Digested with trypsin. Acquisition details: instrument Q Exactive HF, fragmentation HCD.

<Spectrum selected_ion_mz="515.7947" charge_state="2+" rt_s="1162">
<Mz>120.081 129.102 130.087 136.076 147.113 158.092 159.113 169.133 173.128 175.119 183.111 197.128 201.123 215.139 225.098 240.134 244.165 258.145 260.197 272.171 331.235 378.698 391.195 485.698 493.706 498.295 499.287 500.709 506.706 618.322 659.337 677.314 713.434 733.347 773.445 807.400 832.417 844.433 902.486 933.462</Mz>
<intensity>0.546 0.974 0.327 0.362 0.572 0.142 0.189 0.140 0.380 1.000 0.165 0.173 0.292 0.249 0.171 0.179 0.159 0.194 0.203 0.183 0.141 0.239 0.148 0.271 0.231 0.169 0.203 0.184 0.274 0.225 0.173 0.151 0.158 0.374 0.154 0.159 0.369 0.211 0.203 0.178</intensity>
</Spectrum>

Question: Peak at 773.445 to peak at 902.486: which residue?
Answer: The observed gap, 129.041, agrees with the residue mass of glutamate (E), 129.043.

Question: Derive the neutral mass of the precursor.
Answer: Neutral mass: 1029.575 Da; formula: (m/z − 1.00728) × 2.

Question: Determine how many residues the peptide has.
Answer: 9 residues.

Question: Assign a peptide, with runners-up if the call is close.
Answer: KEELAEALK
ID confidence: firm
Lower-ranked matches: n/a

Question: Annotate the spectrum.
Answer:
- y1-H2O, 129.10
- y1, 147.11
- y1-NH3, 130.09
- y8, 902.49
- y2, 260.20
- b2, 258.15
- b2-H2O, 240.13
- y7, 773.45
- y3, 331.24

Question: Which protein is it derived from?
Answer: DNA replication licensing factor MCM4 (MCM4, P33991), residues 798 to 806.